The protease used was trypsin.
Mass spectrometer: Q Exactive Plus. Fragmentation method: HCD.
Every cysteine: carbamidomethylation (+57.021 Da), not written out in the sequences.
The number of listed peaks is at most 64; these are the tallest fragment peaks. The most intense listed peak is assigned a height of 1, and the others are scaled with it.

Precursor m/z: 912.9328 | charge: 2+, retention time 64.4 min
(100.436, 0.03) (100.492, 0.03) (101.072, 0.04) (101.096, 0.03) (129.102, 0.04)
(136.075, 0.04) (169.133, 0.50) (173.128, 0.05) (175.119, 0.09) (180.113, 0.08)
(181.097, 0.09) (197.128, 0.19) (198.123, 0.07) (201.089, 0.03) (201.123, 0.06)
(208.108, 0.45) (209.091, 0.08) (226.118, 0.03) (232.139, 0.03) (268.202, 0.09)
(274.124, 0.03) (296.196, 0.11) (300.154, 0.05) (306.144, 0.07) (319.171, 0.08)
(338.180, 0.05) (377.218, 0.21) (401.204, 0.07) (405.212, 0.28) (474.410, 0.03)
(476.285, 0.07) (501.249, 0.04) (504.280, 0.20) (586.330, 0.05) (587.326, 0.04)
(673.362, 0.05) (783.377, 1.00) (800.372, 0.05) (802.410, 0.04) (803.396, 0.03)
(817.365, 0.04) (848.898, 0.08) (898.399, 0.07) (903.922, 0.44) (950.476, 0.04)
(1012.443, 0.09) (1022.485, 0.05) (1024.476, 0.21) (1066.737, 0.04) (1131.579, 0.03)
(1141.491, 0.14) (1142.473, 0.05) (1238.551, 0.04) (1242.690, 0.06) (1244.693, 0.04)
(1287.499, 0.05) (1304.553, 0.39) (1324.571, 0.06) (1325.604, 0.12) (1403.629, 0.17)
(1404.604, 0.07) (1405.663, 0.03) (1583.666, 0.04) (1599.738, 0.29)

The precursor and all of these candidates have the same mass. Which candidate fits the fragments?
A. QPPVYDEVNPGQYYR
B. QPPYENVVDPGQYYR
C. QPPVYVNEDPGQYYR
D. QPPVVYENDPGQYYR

The answer is D, QPPVVYENDPGQYYR.

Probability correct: 0.99
Peak annotations:
a1: 101.072
Y immonium: 136.075
internal PV-CO: 169.133
y1: 175.119
internal PV: 197.128
a2: 198.123
b2-H2O: 208.108
b2-NH3: 209.091
b2: 226.118
internal PVV: 296.196
b3-NH3: 306.144
y2: 338.180
b4-NH3: 405.212
y3: 501.249
b5-NH3: 504.280
y6: 783.377
y13(2+): 800.372
y14(2+): 848.898
y7: 898.399
parent-H2O(2+): 903.922
y8: 1012.443
b9-H2O: 1024.476
y9: 1141.491
y10: 1304.553
y11: 1403.629
y13: 1599.738
Looks chimeric with: TVAEVSCQFESPAVSGR (2+, m/z 912.43): b2 201.123, y2 232.139, y3 319.171, b4 401.204, y6 586.330, y7 673.362